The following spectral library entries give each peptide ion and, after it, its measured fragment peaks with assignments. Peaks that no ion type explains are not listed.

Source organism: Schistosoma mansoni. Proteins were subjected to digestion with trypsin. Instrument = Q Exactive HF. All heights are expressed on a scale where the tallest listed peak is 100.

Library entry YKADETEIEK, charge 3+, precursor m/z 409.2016
86.097|43% imm L/I
88.040|4% imm D
101.108|3% imm K
102.055|55% imm E
129.102|92% y1-H2O
130.086|34% y1-NH3
136.075|100% imm Y
147.113|53% y1
159.076|7% internal AD-CO
187.071|10% internal AD
203.102|7% internal ET-CO
213.086|6% internal ET-H2O
215.139|19% internal EI-CO
225.123|5% internal EI-H2O
231.097|10% internal ET
243.134|11% internal EI
258.144|57% y2-H2O
275.138|3% b2-NH3
276.155|33% y2
292.164|8% b2
315.165|10% internal KAD
316.113|5% internal ADE
363.203|3% b3
389.238|41% y3
417.160|3% internal ADET
444.209|5% internal KADE
478.228|15% b4
500.271|30% y4-H2O
518.280|31% y4
607.273|9% b5
619.327|18% y5
690.309|10% b6-H2O
730.360|9% y6-H2O
819.350|3% b7-H2O
916.422|3% y8-H2O
Assignment confidence: 99%

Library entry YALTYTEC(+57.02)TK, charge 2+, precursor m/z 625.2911
129.102|11% y1-H2O
130.086|8% y1-NH3
133.042|3% imm C(cam)
136.075|100% imm Y
147.113|14% y1
157.133|2% internal AL-CO
185.129|2% internal AL
187.144|8% internal LT-CO
207.112|76% a2
215.139|11% internal LT
231.097|3% internal TE
235.107|59% b2
237.123|8% internal TY-CO
247.107|4% internal TY-H2O
248.161|6% y2
265.118|6% internal TY
286.175|2% internal ALT
348.192|2% b3
373.116|2% internal TEC(+57.02)-H2O
390.179|3% y3-H2O
391.127|3% internal TEC(+57.02)
408.190|31% y3
431.228|4% b4-H2O
449.241|2% b4
495.208|2% internal TYTE
519.223|10% y4-H2O
537.234|24% y4
620.267|2% y5-H2O
638.280|46% y5
783.334|7% y6-H2O
801.343|59% y6
884.380|5% y7-H2O
902.389|73% y7
997.464|7% y8-H2O
1015.475|40% y8
1086.510|10% y9
Assignment confidence: 99%

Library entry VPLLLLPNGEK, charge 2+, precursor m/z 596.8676
84.045|5% imm E-H2O
84.081|9% imm K-NH3
86.097|71% imm L/I
102.055|3% imm E
129.102|15% y1-H2O
130.086|3% y1-NH3
147.113|5% y1
169.133|19% a2
183.149|31% internal PL-CO
197.128|24% b2
199.180|13% internal LL-CO
211.144|47% internal PL
227.175|7% internal LL
310.212|6% b3
324.227|28% internal PLL
333.175|4% y3
340.259|3% internal LLL
395.300|4% a4
398.167|6% internal PNGE
423.296|5% b4
437.310|11% internal PLLL
527.245|12% y5-NH3
544.271|100% y5
657.356|34% y6
770.437|60% y7
883.523|87% y8
996.602|30% y9
Assignment confidence: 99%

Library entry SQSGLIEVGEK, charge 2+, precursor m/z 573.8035
84.045|3% imm E-H2O
84.081|13% imm K-NH3
86.097|44% imm L/I
101.071|3% imm Q
102.055|5% imm E
129.102|16% y1-H2O
130.086|6% y1-NH3
147.113|14% y1
159.076|2% internal GE-CO
187.071|6% internal GE
198.087|3% b2-H2O
199.071|14% b2-NH3
215.139|3% internal IE-CO
216.097|40% b2
243.134|5% internal IE
258.144|13% y2-H2O
303.129|5% b3
333.176|27% y3
371.229|5% internal SGLI
432.243|29% y4
543.276|4% y5-H2O
561.285|24% y5
674.372|38% y6
787.457|11% y7
844.476|35% y8
913.496|4% y9-H2O
931.507|100% y9
1042.541|14% y10-NH3
Assignment confidence: 99%

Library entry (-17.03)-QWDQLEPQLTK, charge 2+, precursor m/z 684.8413
101.071|14% imm Q
129.102|8% y1-H2O
130.086|4% y1-NH3
147.113|14% y1
187.144|9% internal LT-CO
215.139|9% internal LT
226.117|16% internal PQ
244.092|19% internal DQ
248.160|11% y2
298.118|18% b2
339.202|10% internal PQL
361.243|7% y3
413.145|32% b3
430.173|7% internal WDQ
541.204|9% b4
586.354|100% y5
697.383|10% y6-H2O
715.398|10% y6
828.481|15% y7
Assignment confidence: 99%